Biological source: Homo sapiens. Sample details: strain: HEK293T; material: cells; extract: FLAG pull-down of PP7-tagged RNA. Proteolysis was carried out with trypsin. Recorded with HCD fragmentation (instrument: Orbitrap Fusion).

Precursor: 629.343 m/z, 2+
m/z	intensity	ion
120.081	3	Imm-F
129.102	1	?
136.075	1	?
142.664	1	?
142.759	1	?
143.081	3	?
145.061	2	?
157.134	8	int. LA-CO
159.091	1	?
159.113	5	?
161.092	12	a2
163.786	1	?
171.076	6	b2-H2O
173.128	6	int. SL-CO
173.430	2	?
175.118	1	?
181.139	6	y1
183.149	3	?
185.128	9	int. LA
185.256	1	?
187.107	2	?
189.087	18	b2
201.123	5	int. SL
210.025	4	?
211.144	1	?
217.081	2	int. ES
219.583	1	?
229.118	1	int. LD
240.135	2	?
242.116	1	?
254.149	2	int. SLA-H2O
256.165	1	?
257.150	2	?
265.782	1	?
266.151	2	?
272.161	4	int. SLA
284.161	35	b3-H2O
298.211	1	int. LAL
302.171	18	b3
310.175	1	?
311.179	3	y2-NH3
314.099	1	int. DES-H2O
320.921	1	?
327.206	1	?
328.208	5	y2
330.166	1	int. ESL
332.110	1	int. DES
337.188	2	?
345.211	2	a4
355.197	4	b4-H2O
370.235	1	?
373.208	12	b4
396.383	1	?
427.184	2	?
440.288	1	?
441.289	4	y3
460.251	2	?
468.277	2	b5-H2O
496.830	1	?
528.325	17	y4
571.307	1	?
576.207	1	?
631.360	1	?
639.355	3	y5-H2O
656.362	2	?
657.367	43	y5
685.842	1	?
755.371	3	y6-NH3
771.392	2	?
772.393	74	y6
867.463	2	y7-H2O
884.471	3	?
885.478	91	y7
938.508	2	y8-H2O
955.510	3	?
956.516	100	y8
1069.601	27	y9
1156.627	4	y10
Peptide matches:
  TSLALDESLFR[+6.0201] - almost certain
Modifications: a heavy SILAC label on R11
Chemical formula: C49[13C]6H90N14O19
Calculated monoisotopic mass: 1256.6708 Da
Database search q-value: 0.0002